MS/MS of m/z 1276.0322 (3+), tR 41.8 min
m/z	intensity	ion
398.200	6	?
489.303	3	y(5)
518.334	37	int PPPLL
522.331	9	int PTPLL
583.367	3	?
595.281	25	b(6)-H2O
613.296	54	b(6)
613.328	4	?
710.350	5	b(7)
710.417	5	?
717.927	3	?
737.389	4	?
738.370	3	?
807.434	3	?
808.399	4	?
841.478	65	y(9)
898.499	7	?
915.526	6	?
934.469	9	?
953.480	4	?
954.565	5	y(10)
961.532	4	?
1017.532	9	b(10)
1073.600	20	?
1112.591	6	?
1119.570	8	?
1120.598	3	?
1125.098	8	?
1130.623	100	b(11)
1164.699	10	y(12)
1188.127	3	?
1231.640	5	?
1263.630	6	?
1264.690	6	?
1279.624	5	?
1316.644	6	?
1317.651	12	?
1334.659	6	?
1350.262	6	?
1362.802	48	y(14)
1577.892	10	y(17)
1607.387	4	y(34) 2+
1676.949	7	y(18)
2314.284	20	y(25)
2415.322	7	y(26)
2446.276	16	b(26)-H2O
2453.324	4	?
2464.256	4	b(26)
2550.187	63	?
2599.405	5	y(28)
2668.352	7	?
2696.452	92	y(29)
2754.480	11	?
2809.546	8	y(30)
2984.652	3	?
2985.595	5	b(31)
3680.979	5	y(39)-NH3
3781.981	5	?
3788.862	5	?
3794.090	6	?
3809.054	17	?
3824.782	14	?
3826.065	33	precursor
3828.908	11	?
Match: (cam)-ASPATQPPPLLPPSTPGPDATVVGSAPTPLLPPSATAAVK
Match probability: 35%
Alternatives: something unlisted - 65%
Measured neutral mass: 3825.075 Da

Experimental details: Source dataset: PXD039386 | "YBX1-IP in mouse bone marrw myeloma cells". Sample origin: Mus musculus. Sample conditions: material: bone marrow myeloma cells; treatment: immunoprecipitation with anti-YBX1 antibody; extract: YBX1 immunoprecipitate, in-gel trypsin digest. The protease used was trypsin. Instrument: Q Exactive HF; fragmentation: CID.